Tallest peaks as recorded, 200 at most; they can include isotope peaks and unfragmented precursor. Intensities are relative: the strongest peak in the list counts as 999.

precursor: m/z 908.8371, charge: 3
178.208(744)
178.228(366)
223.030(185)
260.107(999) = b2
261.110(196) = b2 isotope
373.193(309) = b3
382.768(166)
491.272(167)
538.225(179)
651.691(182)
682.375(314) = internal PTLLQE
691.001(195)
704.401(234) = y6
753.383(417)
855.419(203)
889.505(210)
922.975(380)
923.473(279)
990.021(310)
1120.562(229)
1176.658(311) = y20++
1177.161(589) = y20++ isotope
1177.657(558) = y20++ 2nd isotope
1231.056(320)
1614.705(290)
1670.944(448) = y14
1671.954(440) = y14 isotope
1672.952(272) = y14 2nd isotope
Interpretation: MQIPTLLQEPLSNSLK[GG]ISDIITR (about even, 60%)
Precursor neutral mass: 2723.489 Da

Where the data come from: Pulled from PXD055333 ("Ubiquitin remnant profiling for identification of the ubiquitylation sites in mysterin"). The sample under study is from Homo sapiens. The sample: strain: HEK293T; material: cells; genotype: mysterin RING finger mutant (H4014N) overexpression; extract: K-ε-GG ubiquitin remnant peptide enrichment. Proteolysis: trypsin. Instrument = Orbitrap Fusion Lumos; fragmentation = HCD.